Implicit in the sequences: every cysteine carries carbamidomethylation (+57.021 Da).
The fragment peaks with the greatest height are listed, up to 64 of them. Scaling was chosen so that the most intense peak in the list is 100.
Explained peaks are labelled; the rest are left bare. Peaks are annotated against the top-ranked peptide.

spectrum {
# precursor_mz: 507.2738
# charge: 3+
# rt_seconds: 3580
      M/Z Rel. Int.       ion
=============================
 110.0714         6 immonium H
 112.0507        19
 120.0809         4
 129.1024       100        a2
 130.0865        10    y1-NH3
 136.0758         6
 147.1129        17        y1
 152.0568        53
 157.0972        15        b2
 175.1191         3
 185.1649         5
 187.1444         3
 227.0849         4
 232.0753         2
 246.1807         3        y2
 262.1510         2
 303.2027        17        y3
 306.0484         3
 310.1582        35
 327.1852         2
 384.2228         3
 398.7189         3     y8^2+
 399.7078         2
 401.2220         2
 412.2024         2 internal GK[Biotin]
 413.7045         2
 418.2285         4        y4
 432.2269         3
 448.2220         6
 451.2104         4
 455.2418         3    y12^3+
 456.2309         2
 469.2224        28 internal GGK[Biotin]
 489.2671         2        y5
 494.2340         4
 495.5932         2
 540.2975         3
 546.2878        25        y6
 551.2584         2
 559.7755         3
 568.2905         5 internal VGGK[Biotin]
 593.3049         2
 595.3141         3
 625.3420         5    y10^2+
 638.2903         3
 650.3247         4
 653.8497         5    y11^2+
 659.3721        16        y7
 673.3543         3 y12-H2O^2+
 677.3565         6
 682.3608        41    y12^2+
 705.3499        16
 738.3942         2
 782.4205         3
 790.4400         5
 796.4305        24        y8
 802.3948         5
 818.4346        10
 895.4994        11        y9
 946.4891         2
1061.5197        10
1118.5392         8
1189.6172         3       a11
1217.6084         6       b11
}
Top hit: GVGGK[Biotin]VHIGADGVK (confidence 0.90)
Modified residues: biotinylation on K5; Molecular formula: C66H110N20O19S; Calculated monoisotopic mass: 1518.7977 Da; Precursor error: +1.2 ppm; Explained intensity: 58%; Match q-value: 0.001; Neutral mass: 1518.800 Da; Order not shown by the fragments: G1-V2

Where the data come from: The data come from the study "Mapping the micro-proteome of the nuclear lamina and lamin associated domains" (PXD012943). The sample is from Mus musculus. The proteins were cleaved with trypsin. Setup: LTQ Orbitrap, HCD.